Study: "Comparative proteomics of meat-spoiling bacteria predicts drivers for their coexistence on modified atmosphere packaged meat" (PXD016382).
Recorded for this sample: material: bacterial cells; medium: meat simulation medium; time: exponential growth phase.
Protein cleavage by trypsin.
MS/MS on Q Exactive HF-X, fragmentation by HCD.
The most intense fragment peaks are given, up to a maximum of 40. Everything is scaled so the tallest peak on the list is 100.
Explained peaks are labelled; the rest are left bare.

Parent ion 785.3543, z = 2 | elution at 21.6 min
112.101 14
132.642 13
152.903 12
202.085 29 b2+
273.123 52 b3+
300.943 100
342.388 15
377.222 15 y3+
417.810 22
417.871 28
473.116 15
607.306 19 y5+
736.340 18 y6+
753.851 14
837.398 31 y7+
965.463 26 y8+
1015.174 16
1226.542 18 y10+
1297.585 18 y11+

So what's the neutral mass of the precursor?
Evaluating 2 × (m/z − 1.00728) gives 1568.694 Da.

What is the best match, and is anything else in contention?
1. SNAANM(+15.99)QTETETTR (prob. 0.99)

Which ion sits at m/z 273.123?
The peak at m/z 273.123 belongs to b3+, i.e. the first 3 residues (SNA), charge 1+.

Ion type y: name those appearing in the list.
y3, y5, y6, y7, y8, y10 and y11.

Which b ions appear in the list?
b2 and b3.